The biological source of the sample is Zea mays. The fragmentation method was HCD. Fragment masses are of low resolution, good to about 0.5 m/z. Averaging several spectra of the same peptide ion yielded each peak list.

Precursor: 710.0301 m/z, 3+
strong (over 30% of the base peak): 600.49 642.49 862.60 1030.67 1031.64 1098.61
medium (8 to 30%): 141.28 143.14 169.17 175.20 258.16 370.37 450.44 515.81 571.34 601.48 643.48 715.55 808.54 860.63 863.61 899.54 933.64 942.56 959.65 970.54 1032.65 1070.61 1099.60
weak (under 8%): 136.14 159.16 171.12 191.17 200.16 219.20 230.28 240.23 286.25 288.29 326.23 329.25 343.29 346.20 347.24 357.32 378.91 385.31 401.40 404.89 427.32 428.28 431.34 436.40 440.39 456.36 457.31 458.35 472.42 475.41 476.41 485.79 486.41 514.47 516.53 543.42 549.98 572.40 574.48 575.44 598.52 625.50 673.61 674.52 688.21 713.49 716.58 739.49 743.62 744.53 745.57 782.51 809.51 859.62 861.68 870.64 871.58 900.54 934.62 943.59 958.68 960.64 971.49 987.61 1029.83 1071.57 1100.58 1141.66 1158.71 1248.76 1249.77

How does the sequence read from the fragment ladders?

The precursor is at m/z 710.0301, its charge is 3+, and its neutral mass is 2127.068 Da.

Starting from water plus a proton (19.018), the y series reads from the C-terminus:
y1 175.20: +156.18 = R
y2 288.29: +113.09 = L/I
y3 401.40: +113.11 = L/I
y4 472.42: +71.02 = A
y5 543.42: +71.00 = A
y6 600.49: +57.07 = G
y7 715.55: +115.06 = D
y8 862.60: +147.05 = F
y9 933.64: +71.04 = A
y10 1030.67: +97.03 = P
y11 1158.71: +128.04 = K/Q
Subtracting the last y ion from MH+: 969.37 = a stretch that the mass alone does not identify

With a proton (1.007) as the starting point, the b ladder from the N-terminus reads:
b2 343.29: +342.28 = possibly R + W
b3 456.36: +113.07 = L/I
b4 571.34: +114.98 = D
b5 642.49: +71.15 = A
b6 739.49: +97.00 = P
b 899.54: +160.05 = possibly C + G
b 970.54: +71.00 = A
b 1098.61: +128.07 = K/Q

That gives [gap 342.28]LDAP[gap 160.05]A(K/Q)PAFDGAALLR; these steps do not settle the rest. L is written for L/I.

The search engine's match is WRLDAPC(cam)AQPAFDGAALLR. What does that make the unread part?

The gap of 342.28 is WR, calculated 342.180.
The gap of 160.05 is C(cam), calculated 160.031.
Whole peptide: calculated 2127.068 Da, measured 2127.068.

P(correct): 99%
Ions assigned:
175.20 → y1
288.29 → y2
401.40 → y3
472.42 → y4
543.42 → y5
600.49 → y6
715.55 → y7
862.60 → y8
933.64 → y9
1030.67 → y10
515.81 → y10 2+
1158.71 → y11
343.29 → b2
456.36 → b3
571.34 → b4
642.49 → b5
739.49 → b6
370.37 → b6 2+
899.54 → b7
450.44 → b7 2+
970.54 → b8
1098.61 → b9
549.98 → b9 2+
598.52 → b10 2+
326.23 → b2-NH3
942.56 → a8
1070.61 → a9
572.40 → b4 isotope
601.48 → y6 isotope
643.48 → b5 isotope
716.58 → y7 isotope
863.61 → y8 isotope
900.54 → b7 isotope
934.62 → y9 isotope
971.49 → b8 isotope
1031.64 → y10 isotope
1099.60 → b9 isotope